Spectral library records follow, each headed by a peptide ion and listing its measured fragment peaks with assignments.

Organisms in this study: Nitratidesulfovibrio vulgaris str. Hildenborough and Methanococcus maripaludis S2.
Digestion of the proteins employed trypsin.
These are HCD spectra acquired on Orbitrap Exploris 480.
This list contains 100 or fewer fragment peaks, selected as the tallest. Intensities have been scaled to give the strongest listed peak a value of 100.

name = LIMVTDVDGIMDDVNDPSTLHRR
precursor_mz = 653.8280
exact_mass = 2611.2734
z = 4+
m/e Relative assignment
102.055 2
104.053 39 imm M
110.072 3 imm H
115.087 2
120.081 15
127.087 4
129.103 9
136.076 4
143.119 4
146.064 3
147.113 5
167.020 2
171.150 2
175.091 4
175.120 4 y1
187.109 5
191.086 8
199.181 21 a2
201.070 3
201.124 3 VT internal
203.122 11 MV-CO internal
216.099 3
217.082 2 TD internal
217.137 2
219.080 9
227.176 18 b2
231.117 4 MV internal
247.075 3 MD internal
260.198 4
286.143 2
316.097 7
316.152 4 VTD internal
334.107 9
358.215 9 b3
362.102 4 MDD internal
389.242 3
425.247 4
431.178 3 TDVD internal
433.752 100 y7^2
444.250 3
447.197 4
457.286 4 b4
486.776 11
487.278 23
491.267 4 y8^2
502.323 3
516.773 8
544.293 2
544.793 6
546.273 2
548.288 14 y9^2
597.821 25 y10^2
615.410 2
616.410 3
644.823 2
646.819 2 y11-NH3^2
661.316 7
673.361 8 b6
690.241 4
700.348 2
704.337 5 y12-NH3^2
712.849 65 y12^2
718.320 4
732.331 2
746.447 4
747.462 6
756.371 2
769.379 3
769.864 4 y13-NH3^2
772.427 4 b7
774.401 9
778.369 78 y13^2
786.409 4
805.076 3
827.444 3
828.406 3
831.406 4
834.914 3 y14^2
845.416 3
849.464 5 y7-NH3
863.421 13 y15^2
866.497 15 y7
875.494 3
876.498 4
912.442 3
920.936 10 y16^2
921.446 14 y16^2 iso1
944.483 11 b9
970.467 3 y17^2
972.548 15
973.548 34
992.529 3
1027.986 3 y18^2
1032.546 4
1057.550 3 b10
1078.518 7 y19^2
1087.568 4
1088.573 15
1174.612 4
1175.614 19
Assignment confidence: high